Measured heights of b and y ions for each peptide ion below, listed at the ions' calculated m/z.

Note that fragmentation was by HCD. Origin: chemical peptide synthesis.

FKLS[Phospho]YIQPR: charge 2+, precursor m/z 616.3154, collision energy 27
175.12 250 y1
272.17 709 y2
276.17 999 b2
389.25 390 b3
400.23 400 y3
513.31 210 y4
542.78 370 y8^2
556.25 140 b4
676.38 390 y5
843.38 410 y6
956.46 490 y7
960.46 140 b7

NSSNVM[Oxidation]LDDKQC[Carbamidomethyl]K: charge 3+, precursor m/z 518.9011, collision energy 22
202.08 225 b2
339.67 42 y5^2
397.18 14 y6^2
453.72 28 y7^2
527.24 98 y8^2
576.77 84 y9^2
633.79 253 y10^2
677.31 999 y11^2
678.32 197 y5
720.83 366 y12^2

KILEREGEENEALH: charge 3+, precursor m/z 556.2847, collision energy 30
156.08 999 y1
242.19 48 b2
269.16 129 y2
340.20 48 y3
542.79 16 b9^2
583.28 16 y5
592.27 32 y10^2
599.81 32 b10^2
656.79 64 y11^2
664.33 81 b11^2
699.85 161 b12^2
713.33 596 y12^2
756.39 81 b13^2
769.88 354 y13^2

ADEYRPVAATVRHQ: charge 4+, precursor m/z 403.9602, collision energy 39
147.08 549 y1
187.07 380 b2
220.62 80 y3^2
270.16 40 y4^2
284.14 719 y2
316.11 20 b3
320.68 130 y5^2
356.20 60 y6^2
391.72 40 y7^2
440.24 709 y3
489.78 30 y9^2
539.30 689 y4
567.83 80 y10^2
635.28 20 b5
640.35 999 y5
649.36 160 y11^2
711.39 629 y6
771.39 20 y13^2
782.43 410 y7
831.40 160 b7
881.50 80 y8
902.44 50 b8
978.55 150 y9

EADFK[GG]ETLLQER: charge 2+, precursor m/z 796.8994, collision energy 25
175.12 250 y1
304.16 320 y2
316.11 180 b3
432.22 519 y3
545.30 559 y4
565.81 150 y8^2
639.35 440 y9^2
658.39 400 y5
696.86 330 y10^2
705.32 360 b5
759.44 709 y6
834.36 190 b6
888.48 999 y7
1048.49 150 b8
1130.62 569 y8

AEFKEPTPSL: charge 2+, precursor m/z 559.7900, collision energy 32
132.10 110 y1
201.09 420 b2
219.13 160 y2
316.19 999 y3
348.16 60 b3
351.68 10 b6^2
402.20 10 b7^2
417.23 50 y4
450.73 20 b8^2
476.25 80 b4
514.29 200 y5
605.29 390 b5
643.33 40 y6
702.35 50 b6
771.42 130 y7
803.39 360 b7
918.49 290 y8
987.48 40 b9

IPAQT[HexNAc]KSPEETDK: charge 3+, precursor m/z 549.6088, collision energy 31
147.11 330 y1
211.14 500 b2
262.14 330 y2
282.18 240 b3
359.67 20 y6^2
363.19 380 y3
410.24 310 b4
465.25 30 b7^2
492.23 280 y4
513.78 20 b8^2
621.27 60 y5
683.32 50 y10^2
714.37 310 b5
718.33 949 y6
718.84 140 y11^2
767.37 240 y12^2
805.36 999 y7
929.49 90 b7
933.45 390 y8

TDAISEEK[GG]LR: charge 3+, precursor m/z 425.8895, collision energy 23
175.12 210 y1
217.08 949 b2
265.67 50 y3^2
288.12 420 b3
288.20 380 y2
330.20 60 y4^2
401.20 230 b4
438.23 699 y6^2
488.24 80 b5
494.77 420 y7^2
530.29 589 y8^2
587.81 270 y9^2
659.38 410 y4
788.43 190 y5
875.46 999 y6

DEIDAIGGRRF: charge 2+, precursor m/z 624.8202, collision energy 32
166.09 60 y1
245.08 300 b2
296.67 20 y5^2
322.19 30 y2
353.21 30 y6^2
358.16 50 b3
388.73 999 y7^2
446.24 60 y8^2
473.19 90 b4
502.79 270 y9^2
542.28 60 b10^2
544.22 80 b5
567.31 569 y10^2
592.33 60 y5
705.42 30 y6
776.45 30 y7
891.48 50 y8
927.45 30 b9
1004.56 20 y9

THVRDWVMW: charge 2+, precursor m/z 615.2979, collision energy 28
205.10 569 y1
239.11 170 b2
336.14 450 y2
338.18 40 b3
398.20 190 b6^2
447.73 519 b7^2
513.25 310 b8^2
564.77 80 y8^2
609.31 80 b5
795.39 220 b6
892.41 80 y6
894.46 999 b7
991.48 280 y7
1025.50 649 b8

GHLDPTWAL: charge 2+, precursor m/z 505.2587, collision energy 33
132.10 999 y1
195.09 430 b2
203.14 739 y2
308.17 290 b3
423.20 979 b4
520.25 90 b5
621.30 899 b6
807.38 589 b7
878.42 240 b8